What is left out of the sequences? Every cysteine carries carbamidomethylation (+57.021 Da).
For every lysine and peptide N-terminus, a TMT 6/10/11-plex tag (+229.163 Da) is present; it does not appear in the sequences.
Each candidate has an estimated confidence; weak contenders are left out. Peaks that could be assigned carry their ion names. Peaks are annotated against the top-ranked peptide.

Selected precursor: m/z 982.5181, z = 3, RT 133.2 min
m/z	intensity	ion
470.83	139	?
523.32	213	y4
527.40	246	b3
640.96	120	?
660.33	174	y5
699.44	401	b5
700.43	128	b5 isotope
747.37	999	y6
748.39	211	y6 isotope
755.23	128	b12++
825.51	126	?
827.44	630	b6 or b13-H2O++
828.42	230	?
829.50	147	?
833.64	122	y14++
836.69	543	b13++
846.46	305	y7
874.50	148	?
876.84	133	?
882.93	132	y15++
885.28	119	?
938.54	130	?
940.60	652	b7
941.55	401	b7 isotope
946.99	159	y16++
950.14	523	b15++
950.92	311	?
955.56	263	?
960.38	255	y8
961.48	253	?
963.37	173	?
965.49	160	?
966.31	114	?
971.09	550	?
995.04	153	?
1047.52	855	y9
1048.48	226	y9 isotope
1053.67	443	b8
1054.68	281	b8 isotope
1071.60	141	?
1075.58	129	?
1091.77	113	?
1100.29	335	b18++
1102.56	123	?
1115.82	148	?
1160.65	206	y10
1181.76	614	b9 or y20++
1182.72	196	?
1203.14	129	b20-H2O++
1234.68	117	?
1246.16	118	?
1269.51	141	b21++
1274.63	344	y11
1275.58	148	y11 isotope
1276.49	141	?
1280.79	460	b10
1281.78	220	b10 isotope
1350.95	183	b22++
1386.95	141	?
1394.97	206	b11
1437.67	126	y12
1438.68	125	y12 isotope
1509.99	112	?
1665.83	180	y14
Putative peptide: LLAGDQILQVNNYNISNVSHNYAR
ID confidence: very strong, 99%
Formula: C126[13C]4H206N37[15N]O40; Theoretical neutral mass: 2944.5358 Da; Precursor mass error: -1.1 ppm; Bonds covered: 18 of 23; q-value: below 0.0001; Protein: Ligand of Numb protein X 2 (LNX2, Q8N448); Protein's organism: Homo sapiens; Order not fixed by the main ion series: L1-A3, G4-D5, Q6-I7, A23-R24

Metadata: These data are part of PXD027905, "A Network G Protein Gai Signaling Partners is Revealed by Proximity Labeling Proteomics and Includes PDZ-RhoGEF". Source species: Homo sapiens. Protease used: trypsin. Recorded with CID fragmentation (instrument: Orbitrap Fusion). Low-resolution MS/MS; allow 0.5 m/z on fragment masses.